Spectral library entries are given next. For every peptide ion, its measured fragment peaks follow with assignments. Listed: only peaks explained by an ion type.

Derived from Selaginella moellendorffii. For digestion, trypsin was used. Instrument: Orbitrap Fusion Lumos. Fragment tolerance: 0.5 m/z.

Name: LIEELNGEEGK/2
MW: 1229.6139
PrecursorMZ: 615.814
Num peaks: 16
199.2 90 a2
227.3 109 b2
445.4 63 y4-NH3
485.4 103 b4
519.4 188 y5
598.4 437 b5
606.8 717 p-H2O++
633.4 284 y6
634.5 84 y6 iso1
712.6 78 b6
746.5 207 y7
747.6 68 y7 iso1
875.6 276 y8
876.5 92 y8 iso1
1004.7 999 y9
1005.7 385 y9 iso1
ID confidence: near certain

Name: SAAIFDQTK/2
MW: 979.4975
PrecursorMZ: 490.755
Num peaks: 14
159.1 41 b2
230.1 165 b3
315.2 161 a4
343.3 269 b4
376.3 50 y3
412.0 125 y7++
472.5 159 b5-H2O
481.6 625 p-H2O++
638.4 999 y5
639.4 289 y5 iso1
751.6 305 y6
752.5 135 y6 iso1
822.6 451 y7
823.6 180 y7 iso1
ID confidence: very likely

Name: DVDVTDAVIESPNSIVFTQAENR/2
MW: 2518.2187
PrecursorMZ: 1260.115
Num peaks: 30
716.6 150 b7
718.6 209 y6
815.6 342 b8
816.6 116 b8 iso1
865.7 457 y7
866.6 135 y7 iso1
928.7 201 b9
964.7 366 y8
965.8 134 y8 iso1
1057.8 315 b10
1058.8 168 b10 iso1
1077.7 90 y9
1144.9 226 b11
1145.8 117 b11 iso1
1164.9 104 y10
1356.1 91 b13
1376.1 737 y12
1377.0 518 y12 iso1
1463.1 999 y13
1464.1 716 y13 iso1
1556.1 97 b15
1557.0 89 b15 iso1
1592.1 630 y14
1593.1 405 y14 iso1
1655.2 203 b16
1656.3 121 b16 iso1
1688.1 135 y15-NH3
1705.2 604 y15
1706.2 543 y15 iso1
1804.3 113 y16
ID confidence: near certain